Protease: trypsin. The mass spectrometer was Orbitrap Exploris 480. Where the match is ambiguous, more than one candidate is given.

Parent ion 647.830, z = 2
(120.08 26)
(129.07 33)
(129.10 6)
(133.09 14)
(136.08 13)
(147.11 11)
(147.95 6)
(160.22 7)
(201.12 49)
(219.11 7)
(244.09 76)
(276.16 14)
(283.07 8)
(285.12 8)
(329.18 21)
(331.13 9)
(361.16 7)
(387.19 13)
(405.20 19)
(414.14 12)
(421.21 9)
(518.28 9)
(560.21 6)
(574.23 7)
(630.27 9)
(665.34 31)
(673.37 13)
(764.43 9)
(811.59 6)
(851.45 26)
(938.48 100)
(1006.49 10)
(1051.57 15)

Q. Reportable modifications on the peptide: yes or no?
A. No, there is none to report.

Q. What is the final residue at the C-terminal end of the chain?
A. It is lysine (K).

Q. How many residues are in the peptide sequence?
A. It has 12 residues.

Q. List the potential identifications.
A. GADISSVFIEEK
Confidence: firm, 99%

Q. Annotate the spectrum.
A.
immonium F	120.08
b2+	129.07
y1-H2O+	129.10
y1+	147.11
internal IS	201.12
b3+	244.09
y2+	276.16
y3-H2O+	387.19
y3+	405.20
internal SSVF	421.21
y4+	518.28
y5+	665.34
y6+	764.43
y7+	851.45
y8+	938.48
y9+	1051.57

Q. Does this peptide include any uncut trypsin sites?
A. No.

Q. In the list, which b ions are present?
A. b2 and b3.

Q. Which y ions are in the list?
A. y1, y2, y3, y4, y5, y6, y7, y8 and y9.